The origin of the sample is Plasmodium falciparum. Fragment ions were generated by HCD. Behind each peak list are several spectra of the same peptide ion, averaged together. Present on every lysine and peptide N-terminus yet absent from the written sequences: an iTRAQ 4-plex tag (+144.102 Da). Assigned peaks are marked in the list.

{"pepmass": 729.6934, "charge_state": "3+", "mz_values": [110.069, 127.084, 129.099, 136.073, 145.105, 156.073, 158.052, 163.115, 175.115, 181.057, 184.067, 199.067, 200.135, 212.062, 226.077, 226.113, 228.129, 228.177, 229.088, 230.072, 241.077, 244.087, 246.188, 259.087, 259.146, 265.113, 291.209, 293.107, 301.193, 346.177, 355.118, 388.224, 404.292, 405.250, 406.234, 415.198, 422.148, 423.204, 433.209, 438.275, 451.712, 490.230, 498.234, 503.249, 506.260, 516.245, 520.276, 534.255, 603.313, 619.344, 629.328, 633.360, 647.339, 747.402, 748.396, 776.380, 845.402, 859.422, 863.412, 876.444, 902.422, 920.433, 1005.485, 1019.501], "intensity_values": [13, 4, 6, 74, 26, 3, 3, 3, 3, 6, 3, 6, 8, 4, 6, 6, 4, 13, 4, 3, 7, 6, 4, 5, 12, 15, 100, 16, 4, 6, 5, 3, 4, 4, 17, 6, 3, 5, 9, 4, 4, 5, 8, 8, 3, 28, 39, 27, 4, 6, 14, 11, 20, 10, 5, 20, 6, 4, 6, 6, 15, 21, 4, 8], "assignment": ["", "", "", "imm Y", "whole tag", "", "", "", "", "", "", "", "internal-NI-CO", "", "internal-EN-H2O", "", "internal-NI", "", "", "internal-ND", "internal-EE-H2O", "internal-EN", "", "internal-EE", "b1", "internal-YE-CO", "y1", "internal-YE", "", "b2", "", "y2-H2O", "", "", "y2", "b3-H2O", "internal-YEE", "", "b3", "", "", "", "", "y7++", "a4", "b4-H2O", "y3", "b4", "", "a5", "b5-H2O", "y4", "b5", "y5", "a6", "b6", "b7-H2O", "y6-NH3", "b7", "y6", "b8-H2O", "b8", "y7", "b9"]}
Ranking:
  NSSTLESGVYEENINDK (secure)
Mods: only the fixed ones | Backbone bonds with an ion: 16 of 16 | Stretches of unproven order: none